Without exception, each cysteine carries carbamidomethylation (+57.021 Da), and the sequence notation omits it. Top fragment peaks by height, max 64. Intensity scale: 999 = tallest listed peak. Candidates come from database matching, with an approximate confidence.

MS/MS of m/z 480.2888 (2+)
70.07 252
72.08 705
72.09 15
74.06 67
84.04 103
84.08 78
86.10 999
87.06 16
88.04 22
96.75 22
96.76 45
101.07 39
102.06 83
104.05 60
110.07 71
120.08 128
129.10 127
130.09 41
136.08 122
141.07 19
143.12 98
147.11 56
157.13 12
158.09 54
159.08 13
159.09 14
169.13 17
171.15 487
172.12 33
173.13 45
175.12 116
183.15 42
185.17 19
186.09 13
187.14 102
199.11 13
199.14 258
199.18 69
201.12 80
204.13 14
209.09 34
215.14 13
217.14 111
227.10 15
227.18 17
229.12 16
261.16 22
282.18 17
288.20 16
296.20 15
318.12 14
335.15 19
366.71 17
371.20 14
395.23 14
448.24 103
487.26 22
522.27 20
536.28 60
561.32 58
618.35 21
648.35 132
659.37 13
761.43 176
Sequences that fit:
- VVLSLICR	0.98
Elemental formula: C42H78N12O11S
Intensity explained: 58%
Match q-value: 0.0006
Observed mass: 958.563 Da
Peak annotations:
70.07 252 ?
72.08 705 imm(V)
72.09 15 ?
74.06 67 ?
84.04 103 ?
84.08 78 ?
86.10 999 imm(L/I)
87.06 16 ?
88.04 22 ?
96.75 22 ?
96.76 45 ?
101.07 39 ?
102.06 83 ?
104.05 60 ?
110.07 71 ?
120.08 128 ?
129.10 127 ?
130.09 41 ?
136.08 122 ?
141.07 19 ?
143.12 98 ?
147.11 56 ?
157.13 12 ?
158.09 54 y1-NH3
159.08 13 ?
159.09 14 ?
169.13 17 ?
171.15 487 a2
172.12 33 ?
173.13 45 int(LS-CO)
175.12 116 y1
183.15 42 ?
185.17 19 ?
186.09 13 ?
187.14 102 ?
199.11 13 ?
199.14 258 b2
199.18 69 int(LI-CO)
201.12 80 int(LS)
204.13 14 ?
209.09 34 ?
215.14 13 ?
217.14 111 ?
227.10 15 ?
227.18 17 int(LI)
229.12 16 ?
261.16 22 ?
282.18 17 ?
288.20 16 ?
296.20 15 ?
318.12 14 y2-NH3
335.15 19 y2
366.71 17 ?
371.20 14 ?
395.23 14 ?
448.24 103 ?
487.26 22 ?
522.27 20 ?
536.28 60 ?
561.32 58 y4
618.35 21 ?
648.35 132 y5
659.37 13 ?
761.43 176 y6

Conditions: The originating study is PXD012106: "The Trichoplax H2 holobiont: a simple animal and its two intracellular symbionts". Sampled organism(s): Trichoplax sp. H2. Recorded for this sample: material: whole animals. Enzyme: trypsin. Recorded with HCD fragmentation (instrument: Q Exactive).